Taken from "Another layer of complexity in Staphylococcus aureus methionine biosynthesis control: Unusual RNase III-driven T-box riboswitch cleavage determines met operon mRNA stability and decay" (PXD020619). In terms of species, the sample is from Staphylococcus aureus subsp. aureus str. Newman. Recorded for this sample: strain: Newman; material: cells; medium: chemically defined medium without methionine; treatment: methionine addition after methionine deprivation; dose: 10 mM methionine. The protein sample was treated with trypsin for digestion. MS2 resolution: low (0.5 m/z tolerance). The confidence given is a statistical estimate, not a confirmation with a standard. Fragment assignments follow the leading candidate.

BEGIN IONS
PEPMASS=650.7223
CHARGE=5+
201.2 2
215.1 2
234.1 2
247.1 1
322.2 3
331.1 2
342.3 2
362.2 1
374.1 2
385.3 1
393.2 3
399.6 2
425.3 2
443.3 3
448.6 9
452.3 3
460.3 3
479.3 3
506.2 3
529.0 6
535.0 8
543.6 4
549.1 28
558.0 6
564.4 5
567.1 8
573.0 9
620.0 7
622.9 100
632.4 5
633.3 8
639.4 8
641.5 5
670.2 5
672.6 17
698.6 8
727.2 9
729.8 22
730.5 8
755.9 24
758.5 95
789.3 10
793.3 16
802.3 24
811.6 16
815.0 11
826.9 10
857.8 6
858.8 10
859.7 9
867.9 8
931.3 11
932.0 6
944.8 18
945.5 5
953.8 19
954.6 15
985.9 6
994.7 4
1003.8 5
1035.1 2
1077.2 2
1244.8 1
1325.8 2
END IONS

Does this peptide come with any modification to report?
The answer is yes: a heavy SILAC label on K3, a heavy SILAC label on K10 and a heavy SILAC label on R29.

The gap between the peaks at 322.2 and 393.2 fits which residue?
That is a gap of 71.0, so it matches alanine (A) (residue mass 71.0).

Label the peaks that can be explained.
y2+ at 322.2 | y3+ at 393.2 | y14+++ at 506.2 | b10++ at 558.0 | y16+++ or b15-H2O+++ at 573.0 | y11++ at 622.9 | b11++ at 639.4 | y12++ at 672.6 | y6+ at 698.6 | y13++ at 729.8 | y14++ at 758.5 | b14-H2O++ at 802.3 | b14++ at 811.6 | y15++ or y22+++ at 815.0 | y16++ or b15-H2O++ at 858.8 | b15++ at 867.9 | b18-H2O++ at 994.7 | b18++ at 1003.8

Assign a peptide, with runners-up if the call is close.
1. ESK[Label:13C(6)15N(2)]NDPELGK[Label:13C(6)15N(2)]YWASLGDVFVNDAFGTAHR[Label:13C(6)15N(4)] [confident]

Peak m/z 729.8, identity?
m/z 729.8 corresponds to y13++, i.e. the last 13 residues (DVFVNDAFGTAHR), charge 2+.

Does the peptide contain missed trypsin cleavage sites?
No missed sites.

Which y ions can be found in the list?
y2, y3, y6, y11, y12, y13 and y14.